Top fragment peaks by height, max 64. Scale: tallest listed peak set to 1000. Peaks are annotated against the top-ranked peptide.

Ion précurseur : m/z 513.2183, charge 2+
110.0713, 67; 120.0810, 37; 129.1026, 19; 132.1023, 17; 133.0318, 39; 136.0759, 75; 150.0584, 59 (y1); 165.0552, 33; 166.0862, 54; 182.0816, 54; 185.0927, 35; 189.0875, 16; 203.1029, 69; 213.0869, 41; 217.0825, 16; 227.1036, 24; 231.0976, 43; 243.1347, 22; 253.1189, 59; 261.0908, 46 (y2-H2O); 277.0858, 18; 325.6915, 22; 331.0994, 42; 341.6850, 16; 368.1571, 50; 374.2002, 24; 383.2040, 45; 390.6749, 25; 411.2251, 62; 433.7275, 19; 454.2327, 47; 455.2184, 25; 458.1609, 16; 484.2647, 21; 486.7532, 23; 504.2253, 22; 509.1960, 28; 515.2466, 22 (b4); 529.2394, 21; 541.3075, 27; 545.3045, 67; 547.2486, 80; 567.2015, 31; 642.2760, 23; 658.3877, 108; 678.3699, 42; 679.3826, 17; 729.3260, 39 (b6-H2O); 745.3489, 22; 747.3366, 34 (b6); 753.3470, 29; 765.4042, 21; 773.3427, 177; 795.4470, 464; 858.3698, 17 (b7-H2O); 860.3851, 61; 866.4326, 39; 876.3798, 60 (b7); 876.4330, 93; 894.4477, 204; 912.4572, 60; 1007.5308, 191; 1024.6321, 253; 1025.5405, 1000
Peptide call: KEQEMTEM
Chance of being right: 0.90
Calculated mass: 1024.4205 Da; Mass error: +1.5 ppm; Backbone bonds with an ion: 3 of 7; From protein: Lamin-B2 (LMNB2, Q03252); Protein's organism: Homo sapiens; Precursor neutral mass: 1024.422 Da
Probable second peptide in the scan: TEHIRQEL/2 at m/z 513.27, with 132.1023 -> y1; 231.0976 -> b2; 368.1571 -> b3; 545.3045 -> y4; 658.3877 -> y5; 765.4042 -> b6; 795.4470 -> y6; 894.4477 -> b7

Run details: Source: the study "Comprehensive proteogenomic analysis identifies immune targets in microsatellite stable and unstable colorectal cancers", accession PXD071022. Sample organism: Homo sapiens. The peptides were measured without protease digestion. The mass spectrometer used for acquisition was Orbitrap Ascend.